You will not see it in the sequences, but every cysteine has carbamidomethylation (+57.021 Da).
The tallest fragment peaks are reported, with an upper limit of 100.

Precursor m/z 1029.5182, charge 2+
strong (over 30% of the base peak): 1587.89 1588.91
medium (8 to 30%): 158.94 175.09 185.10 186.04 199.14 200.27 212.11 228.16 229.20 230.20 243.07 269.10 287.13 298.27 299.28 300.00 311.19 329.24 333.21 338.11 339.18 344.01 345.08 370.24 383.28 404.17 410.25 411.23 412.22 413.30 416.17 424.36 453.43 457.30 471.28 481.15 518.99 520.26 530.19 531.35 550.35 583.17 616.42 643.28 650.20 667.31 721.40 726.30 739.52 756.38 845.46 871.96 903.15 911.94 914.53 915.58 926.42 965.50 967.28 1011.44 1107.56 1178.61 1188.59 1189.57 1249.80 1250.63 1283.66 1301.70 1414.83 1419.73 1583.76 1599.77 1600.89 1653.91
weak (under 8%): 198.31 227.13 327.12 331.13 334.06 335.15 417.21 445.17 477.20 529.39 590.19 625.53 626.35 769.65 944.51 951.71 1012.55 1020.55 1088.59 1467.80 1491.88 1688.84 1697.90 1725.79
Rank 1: LANATPAGLAAYVYTQDYR
Assignment confidence: high, 99%
Modifications: none
Chemical formula: C93H140N24O29
Calculated mass: 2057.0218 Da
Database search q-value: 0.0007
Source protein: Aldehyde dehydrogenase, putative (Tb10.70.0630, Q38AY7)
Position in protein: 486-504
Taxon: Trypanosoma brucei
Neutral mass: 2057.022 Da
Ions assigned: 175.09 y1, 338.11 y2, 845.46 y6, 944.51 y7, 1107.56 y8, 1178.61 y9, 1249.80 y10, 625.53 y10 2+, 1419.73 y12, 1587.89 y14, 1688.84 y15, 185.10 b2, 299.28 b3, 370.24 b4, 471.28 b5, 951.71 b11, 550.35 b6-H2O, 453.43 y3 or b5-H2O, 1020.55 precursor-H2O 2+, 1250.63 y10 13C, 1588.91 y14 13C

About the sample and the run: The sample analysed here came from Trypanosoma brucei. Sample conditions: strain: procyclic form 29-13; material: mitochondrial extract; extract: streptavidin pulldown of biotinylated proteins; genotype: RESC6-TurboID, RESC14 RNAi. Protease used: trypsin. Instrument used: Orbitrap Fusion Lumos. Fragmentation used: HCD. Low-resolution MS/MS; allow 0.5 m/z on fragment masses.